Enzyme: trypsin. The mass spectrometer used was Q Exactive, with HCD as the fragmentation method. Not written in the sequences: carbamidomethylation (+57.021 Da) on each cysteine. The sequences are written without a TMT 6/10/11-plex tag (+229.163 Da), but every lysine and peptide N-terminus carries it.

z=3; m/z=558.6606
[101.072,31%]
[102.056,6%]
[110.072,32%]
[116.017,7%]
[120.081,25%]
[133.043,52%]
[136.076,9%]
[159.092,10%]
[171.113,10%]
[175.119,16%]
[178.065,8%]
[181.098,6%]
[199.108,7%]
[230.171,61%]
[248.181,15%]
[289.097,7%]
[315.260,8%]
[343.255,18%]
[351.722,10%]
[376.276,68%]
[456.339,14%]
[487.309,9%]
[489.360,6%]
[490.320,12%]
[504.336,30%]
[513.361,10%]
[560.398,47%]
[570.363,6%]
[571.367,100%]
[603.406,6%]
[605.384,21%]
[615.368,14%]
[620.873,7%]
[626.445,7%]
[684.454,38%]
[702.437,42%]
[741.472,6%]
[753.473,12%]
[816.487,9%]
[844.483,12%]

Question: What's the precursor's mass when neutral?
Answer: 1672.960 Da, the result of (m/z minus 1.00728) times 3.

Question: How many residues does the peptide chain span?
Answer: Peptide length = 10 residues.

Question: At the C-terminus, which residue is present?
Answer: Lysine [K].

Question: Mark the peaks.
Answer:
b3	571.367
y1	376.276
whole tag	230.171
imm C(cam)	133.043
y4	702.437
b4	684.454
imm Q	101.072
y2	504.336
y3	605.384
b1	343.255
b2	456.339
b5	844.483
int PT-CO	171.113
y4(2+)	351.722
y2-NH3	487.309
a5	816.487
a1	315.260
int CQ	289.097
int PT	199.108
int PT-H2O	181.098

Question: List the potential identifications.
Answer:
  LIDLCQPTQK: confident, 99%

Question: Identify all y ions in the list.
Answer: y1, y2, y3 and y4.

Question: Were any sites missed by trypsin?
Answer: No missed sites.

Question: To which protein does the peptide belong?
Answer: Structural maintenance of chromosomes protein (SMC1A, A0A669DX71), residues 519 to 528.